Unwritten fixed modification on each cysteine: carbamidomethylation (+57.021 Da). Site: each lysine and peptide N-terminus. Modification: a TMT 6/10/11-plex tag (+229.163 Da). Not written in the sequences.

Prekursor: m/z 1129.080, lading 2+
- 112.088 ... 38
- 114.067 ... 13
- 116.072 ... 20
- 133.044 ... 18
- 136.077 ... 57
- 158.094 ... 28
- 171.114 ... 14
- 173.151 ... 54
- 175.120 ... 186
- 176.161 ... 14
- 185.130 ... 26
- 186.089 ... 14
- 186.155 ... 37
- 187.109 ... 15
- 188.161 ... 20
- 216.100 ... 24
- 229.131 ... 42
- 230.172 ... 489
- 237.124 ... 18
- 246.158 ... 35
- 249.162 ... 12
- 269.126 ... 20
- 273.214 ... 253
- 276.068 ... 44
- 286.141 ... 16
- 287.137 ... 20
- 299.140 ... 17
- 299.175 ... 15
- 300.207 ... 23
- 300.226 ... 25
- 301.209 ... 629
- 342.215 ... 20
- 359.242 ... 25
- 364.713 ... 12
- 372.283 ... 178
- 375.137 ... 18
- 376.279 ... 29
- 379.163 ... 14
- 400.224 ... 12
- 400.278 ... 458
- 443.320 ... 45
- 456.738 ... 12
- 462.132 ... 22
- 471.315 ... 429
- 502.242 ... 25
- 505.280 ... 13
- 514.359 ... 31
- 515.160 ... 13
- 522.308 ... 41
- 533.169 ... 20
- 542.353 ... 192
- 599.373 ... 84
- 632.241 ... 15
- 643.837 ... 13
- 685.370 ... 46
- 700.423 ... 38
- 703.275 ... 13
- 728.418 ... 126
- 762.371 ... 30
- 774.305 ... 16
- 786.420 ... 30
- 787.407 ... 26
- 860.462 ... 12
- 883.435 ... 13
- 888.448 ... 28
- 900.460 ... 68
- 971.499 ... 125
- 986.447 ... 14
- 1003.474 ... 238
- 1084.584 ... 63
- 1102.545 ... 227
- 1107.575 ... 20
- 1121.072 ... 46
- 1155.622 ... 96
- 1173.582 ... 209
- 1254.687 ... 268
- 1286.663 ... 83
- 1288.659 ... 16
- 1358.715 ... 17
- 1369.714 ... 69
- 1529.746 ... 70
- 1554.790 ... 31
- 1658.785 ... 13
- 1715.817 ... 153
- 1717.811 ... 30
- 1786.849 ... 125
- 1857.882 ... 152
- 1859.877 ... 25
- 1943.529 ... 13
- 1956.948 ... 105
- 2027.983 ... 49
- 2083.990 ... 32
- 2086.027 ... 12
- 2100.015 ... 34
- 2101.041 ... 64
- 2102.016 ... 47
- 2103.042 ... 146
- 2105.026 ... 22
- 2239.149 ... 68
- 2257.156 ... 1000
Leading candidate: AVAAGECDVAIANTYYIAR (99%)
Modifications: only the fixed ones
Elemental formula: C96[13C]4H158N25[15N]O31S
Intensity explained: 86%
Backbone bonds with an ion: 18 of 18
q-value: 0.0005
Source protein: ABC-type transporter, periplasmic component: FeTfamily (H16_A0759, Q0KDL4)
Protein positions: 211-229
Taxon: Cupriavidus necator
Neutral mass: 2256.145 Da
Assigned peaks:
* 112.09 = Imm-R-NH3
* 133.04 = Imm-C(cam)
* 136.08 = Imm-Y
* 158.09 = y1-NH3
* 171.11 = int VA
* 175.12 = y1
* 185.13 = int AI
* 186.09 = int AN
* 216.10 = int NT
* 229.13 = y2-NH3
* 230.17 = intact tag
* 246.16 = y2
* 269.13 = int ANT-H2O
* 273.21 = a1
* 276.07 = int CD
* 286.14 = int DVA
* 287.14 = int ANT
* 299.18 = int IAN
* 301.21 = b1
* 342.22 = y3-NH3
* 359.24 = y3
* 372.28 = a2
* 375.14 = int CDV
* 379.16 = int NTY
* 400.22 = int IANT
* 400.28 = b2
* 443.32 = a3
* 462.13 = int GECD
* 471.32 = b3
* 505.28 = y4-NH3
* 514.36 = a4
* 522.31 = y4
* 542.35 = b4
* 599.37 = b5
* 685.37 = y5
* 700.42 = a6
* 728.42 = b6
* 786.42 = y6
* 883.44 = y7-NH3
* 888.45 = b7
* 900.46 = y7
* 971.50 = y8
* 1003.47 = b8
* 1084.58 = y9
* 1102.55 = b9
* 1155.62 = y10
* 1173.58 = b10
* 1254.69 = y11
* 1286.66 = b11
* 1369.71 = y12
* 1529.75 = y13
* 1554.79 = b14-H2O
* 1658.79 = y14
* 1715.82 = y15
* 1786.85 = y16
* 1857.88 = y17
* 1956.95 = y18
* 2257.16 = precursor

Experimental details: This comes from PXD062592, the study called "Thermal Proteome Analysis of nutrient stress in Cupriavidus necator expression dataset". The sample derives from Cupriavidus necator H16. Sample details: strain: H16; material: cells. Cleaved with trypsin. Data acquired on Q Exactive. Fragments with a clear isotope pattern were recalculated as singly charged ions.